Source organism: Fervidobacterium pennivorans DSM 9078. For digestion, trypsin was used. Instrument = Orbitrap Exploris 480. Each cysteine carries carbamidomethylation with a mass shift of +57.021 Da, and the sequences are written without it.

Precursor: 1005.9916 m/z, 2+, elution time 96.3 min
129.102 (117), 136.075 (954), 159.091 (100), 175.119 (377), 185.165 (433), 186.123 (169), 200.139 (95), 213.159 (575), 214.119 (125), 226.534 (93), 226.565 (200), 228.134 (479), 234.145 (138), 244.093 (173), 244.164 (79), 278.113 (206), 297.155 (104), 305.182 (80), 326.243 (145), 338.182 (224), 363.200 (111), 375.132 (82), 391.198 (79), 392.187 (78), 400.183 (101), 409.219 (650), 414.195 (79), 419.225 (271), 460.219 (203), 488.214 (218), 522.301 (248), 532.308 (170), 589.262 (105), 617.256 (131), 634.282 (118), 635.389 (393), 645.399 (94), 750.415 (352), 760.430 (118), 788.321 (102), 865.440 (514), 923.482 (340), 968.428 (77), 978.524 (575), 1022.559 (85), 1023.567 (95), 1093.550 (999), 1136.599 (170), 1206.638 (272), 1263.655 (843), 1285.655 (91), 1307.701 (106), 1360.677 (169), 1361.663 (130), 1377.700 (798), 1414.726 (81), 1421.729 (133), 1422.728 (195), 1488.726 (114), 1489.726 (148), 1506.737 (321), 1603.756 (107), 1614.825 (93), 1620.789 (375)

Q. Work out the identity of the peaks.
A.
y1 +R 175.119
y2 +Y 338.182
y3 +A 409.219
y4 +I 522.301
y5 +L 635.389
y6 +D 750.415
y7 +D 865.440
y8 +I 978.524
y9 +D 1093.550
y10 +L 1206.638
y11 +G 1263.655
y12 +N 1377.700
y13 +E 1506.737
y14 +N 1620.789
b3 +GGL 228.134
b4 +Y 391.198
b6 +NE 634.282
y12-NH3 1360.677
y13-H2O 1488.726
y13-NH3 1489.726
y14-NH3 1603.756
b5-NH3 488.214
b6-NH3 617.256
b8-NH3 788.321
a3 200.139
a4 363.200
int(NE) 244.093
int(YN) 278.113
int(NGLD) 400.183
int(ENGL) 414.195
imm Y 136.075

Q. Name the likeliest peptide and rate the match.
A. GGLYNENGLDIDDLIAYR (99%)